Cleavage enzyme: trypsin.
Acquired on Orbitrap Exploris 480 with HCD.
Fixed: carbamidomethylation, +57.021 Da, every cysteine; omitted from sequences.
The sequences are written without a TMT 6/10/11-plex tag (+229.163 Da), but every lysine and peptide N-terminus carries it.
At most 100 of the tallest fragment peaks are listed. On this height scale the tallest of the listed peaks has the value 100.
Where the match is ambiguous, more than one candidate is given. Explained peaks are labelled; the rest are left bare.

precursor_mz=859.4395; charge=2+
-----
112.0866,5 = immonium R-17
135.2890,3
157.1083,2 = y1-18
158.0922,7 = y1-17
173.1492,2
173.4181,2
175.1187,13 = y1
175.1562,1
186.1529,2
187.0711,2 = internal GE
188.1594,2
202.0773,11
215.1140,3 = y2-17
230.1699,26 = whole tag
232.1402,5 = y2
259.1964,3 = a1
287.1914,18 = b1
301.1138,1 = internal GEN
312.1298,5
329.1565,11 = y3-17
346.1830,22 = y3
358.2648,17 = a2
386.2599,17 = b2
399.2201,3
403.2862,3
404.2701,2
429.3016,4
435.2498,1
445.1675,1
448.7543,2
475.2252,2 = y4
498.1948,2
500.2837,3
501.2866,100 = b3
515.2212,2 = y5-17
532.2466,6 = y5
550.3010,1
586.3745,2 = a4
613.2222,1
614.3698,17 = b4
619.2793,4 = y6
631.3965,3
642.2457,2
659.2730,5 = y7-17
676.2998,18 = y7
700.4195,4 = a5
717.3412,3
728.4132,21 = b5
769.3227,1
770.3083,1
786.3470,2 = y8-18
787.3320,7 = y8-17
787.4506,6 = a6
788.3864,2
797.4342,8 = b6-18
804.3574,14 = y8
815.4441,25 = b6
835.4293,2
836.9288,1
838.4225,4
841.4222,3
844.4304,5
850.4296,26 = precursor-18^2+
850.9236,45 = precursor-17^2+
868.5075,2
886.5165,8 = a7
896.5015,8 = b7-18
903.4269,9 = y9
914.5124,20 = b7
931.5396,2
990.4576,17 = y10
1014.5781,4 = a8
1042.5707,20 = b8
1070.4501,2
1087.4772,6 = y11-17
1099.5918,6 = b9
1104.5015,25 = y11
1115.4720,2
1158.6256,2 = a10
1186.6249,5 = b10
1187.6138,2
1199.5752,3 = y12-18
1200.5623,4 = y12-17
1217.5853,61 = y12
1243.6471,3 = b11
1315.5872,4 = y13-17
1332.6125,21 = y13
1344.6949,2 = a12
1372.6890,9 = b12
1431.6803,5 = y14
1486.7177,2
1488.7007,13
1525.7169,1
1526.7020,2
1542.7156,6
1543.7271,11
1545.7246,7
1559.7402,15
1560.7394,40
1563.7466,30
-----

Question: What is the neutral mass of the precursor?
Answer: It comes to 1716.864 Da, via (m/z − 1.00728) × 2.

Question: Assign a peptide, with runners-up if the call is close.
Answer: GVDINSVQGSGENGR
Estimated confidence: confident
Lower-ranked matches: none